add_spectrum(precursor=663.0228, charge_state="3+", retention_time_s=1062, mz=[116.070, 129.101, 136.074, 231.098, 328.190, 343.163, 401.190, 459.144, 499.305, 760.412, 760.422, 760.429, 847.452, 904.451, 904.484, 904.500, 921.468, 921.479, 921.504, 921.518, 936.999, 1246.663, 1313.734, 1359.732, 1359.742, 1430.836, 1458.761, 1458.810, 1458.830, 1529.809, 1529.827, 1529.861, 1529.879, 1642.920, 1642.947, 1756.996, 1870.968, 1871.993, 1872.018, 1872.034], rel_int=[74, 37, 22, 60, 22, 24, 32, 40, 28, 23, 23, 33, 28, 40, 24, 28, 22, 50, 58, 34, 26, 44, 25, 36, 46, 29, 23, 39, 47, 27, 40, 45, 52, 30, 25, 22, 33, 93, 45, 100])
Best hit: VTRAAFNSGKVDIVAINDP
Probability correct: 90%
Modified residues: none; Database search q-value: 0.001; From protein: Glyceraldehyde-3-phosphate dehydrogenase (GAPDH, P04406); Residues: 18-36; Species: Homo sapiens; Order not fixed by the main ion series: V1-A5, F6-N7, K10-D12
Fragment matches: 116.070 -> y1 +P, 231.098 -> y2 +D, 499.305 -> b5, 760.412 -> b7 +FN, 847.452 -> b8 +S, 904.451 -> b9 +G, 1246.663 -> b12 +KVD, 1359.742 -> b13 +I, 1458.810 -> b14 +V, 1529.827 -> b15 +A, 1642.920 -> b16 +I, 1756.996 -> b17 +N, 1871.993 -> b18 +D, 1870.968 -> y18-NH3, 328.190 -> internal VDI, 343.163 -> internal IND

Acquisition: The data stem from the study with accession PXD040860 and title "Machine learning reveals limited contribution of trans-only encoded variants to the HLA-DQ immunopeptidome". Sample from Homo sapiens. Sample details: run type: fraction series; strain: IHW09090; material: HLA-homozygous B lymphoblastoid cells; medium: RPMI with 15% fetal bovine serum and sodium pyruvate; extract: HLA-DQ-bound peptides (SPVL3 antibody affinity eluate); fraction: RP-HPLC fraction 21. The peptides were analyzed without enzymatic digestion. What were the spectra measured on? TripleTOF 5600.